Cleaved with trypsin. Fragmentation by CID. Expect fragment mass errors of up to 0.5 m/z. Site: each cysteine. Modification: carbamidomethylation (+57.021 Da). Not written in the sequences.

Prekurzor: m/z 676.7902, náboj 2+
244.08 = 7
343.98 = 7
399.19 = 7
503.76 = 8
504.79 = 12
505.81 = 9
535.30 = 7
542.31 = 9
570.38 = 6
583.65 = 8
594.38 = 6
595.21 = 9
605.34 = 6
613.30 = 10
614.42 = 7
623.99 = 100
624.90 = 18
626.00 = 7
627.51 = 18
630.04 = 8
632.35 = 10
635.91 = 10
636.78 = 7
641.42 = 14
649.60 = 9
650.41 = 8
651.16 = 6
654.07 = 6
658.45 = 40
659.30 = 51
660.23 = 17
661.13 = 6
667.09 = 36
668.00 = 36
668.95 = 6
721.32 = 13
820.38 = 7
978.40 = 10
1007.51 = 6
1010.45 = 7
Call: GEGMSAVADSGESR, probable
Formula: C51H85N17O24S; Cleavages seen: 4 of 13; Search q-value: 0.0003; Order not fixed by the main ion series: G1-M4, S5-A6, A8-D9, S10-R14
Ion assignments: 535.30 [y5]; 721.32 [y7]; 820.38 [y8]; 978.40 [y10]; 632.35 [b7]